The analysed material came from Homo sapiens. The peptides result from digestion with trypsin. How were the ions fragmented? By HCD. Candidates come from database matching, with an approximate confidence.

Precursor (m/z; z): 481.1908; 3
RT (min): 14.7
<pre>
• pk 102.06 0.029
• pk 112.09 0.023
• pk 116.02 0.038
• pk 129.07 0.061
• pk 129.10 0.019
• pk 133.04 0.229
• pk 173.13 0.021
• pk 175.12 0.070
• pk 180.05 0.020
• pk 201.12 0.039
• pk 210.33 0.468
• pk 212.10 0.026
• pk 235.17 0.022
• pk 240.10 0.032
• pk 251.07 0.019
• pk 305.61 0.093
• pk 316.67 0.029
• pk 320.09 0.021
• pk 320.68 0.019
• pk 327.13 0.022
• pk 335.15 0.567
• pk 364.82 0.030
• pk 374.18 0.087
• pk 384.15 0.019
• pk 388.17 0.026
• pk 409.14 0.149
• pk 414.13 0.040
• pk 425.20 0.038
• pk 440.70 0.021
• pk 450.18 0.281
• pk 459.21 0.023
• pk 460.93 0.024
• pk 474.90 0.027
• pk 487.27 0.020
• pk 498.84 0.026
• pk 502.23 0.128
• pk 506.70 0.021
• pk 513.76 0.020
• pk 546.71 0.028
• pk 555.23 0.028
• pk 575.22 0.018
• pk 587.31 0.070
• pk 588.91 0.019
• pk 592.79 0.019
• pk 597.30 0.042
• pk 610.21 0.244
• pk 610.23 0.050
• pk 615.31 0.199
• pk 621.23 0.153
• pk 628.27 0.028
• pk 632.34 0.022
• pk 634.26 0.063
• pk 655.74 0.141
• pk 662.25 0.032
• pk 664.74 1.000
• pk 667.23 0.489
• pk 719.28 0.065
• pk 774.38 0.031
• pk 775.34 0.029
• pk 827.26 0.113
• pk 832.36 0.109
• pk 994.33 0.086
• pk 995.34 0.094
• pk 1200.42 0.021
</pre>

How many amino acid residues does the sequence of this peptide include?
The peptide is 11 residues long.

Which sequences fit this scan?
LSREEC[Carbamidomethyl]GC[Carbamidomethyl]DC[Carbamidomethyl]R (99%)

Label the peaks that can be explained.
175.12 is y1, 335.15 is y2, 450.18 is y3, 610.21 is y4, 305.61 is y4++, 667.23 is y5, 827.26 is y6, 414.13 is y6++, 621.23 is y9++, 664.74 is y10++, 201.12 is b2, 615.31 is b5, 775.34 is b6, 388.17 is b6++, 832.36 is b7, 655.74 is y10-H2O++, 597.30 is b5-H2O, 173.13 is a2, 587.31 is a5, 502.23 is internal-SREE, 575.22 is internal-REEC[Carbamidomethyl], 102.06 is imm E, 112.09 is imm R-NH3, 133.04 is imm C(cam)

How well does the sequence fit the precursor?
Error -2.7 ppm vs. calculated m/z 481.1921.

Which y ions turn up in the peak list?
y1, y2, y3, y4, y5, y6, y9 and y10.